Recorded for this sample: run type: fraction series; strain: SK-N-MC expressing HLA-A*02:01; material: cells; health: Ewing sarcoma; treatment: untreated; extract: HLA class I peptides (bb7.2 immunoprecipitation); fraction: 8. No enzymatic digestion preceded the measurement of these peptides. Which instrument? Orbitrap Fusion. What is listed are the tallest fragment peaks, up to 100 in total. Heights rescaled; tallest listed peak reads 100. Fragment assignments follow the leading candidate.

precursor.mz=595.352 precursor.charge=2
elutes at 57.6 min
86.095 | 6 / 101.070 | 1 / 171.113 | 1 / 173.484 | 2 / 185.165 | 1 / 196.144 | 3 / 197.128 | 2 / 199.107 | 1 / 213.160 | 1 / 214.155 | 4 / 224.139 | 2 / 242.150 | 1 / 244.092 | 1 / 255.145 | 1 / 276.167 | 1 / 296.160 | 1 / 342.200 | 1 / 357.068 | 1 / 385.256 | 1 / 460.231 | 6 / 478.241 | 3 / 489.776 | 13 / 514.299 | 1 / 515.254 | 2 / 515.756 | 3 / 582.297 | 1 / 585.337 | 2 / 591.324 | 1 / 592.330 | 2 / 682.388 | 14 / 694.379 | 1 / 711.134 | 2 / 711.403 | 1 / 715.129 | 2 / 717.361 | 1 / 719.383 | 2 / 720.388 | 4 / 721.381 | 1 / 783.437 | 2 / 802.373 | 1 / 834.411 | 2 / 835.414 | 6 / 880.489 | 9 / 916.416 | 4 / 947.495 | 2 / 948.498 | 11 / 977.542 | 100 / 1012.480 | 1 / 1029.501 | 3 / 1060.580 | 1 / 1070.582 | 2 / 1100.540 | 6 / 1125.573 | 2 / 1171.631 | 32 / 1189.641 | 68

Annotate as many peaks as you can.
385.256 y3 +IPR; 514.299 y4 +E; 585.337 y5 +A; 682.388 y6 +P; 783.437 y7 +T; 880.489 y8 +P; 977.542 y9 +P; 213.160 b2 +LV; 255.145 y2-NH3; 185.165 a2; 296.160 int. PPT; 86.095 immonium L/I

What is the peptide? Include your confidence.
LVPPTPAEIPR, probability 99%

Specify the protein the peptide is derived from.
ATP synthase subunit g 2, mitochondrial (ATP5MGL, Q7Z4Y8), residues 38 to 48 (shared; other genes: 1).

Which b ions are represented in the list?
b2.

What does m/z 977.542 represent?
m/z 977.542 is y9: the last 9 residues (PPTPAEIPR), charge 1+.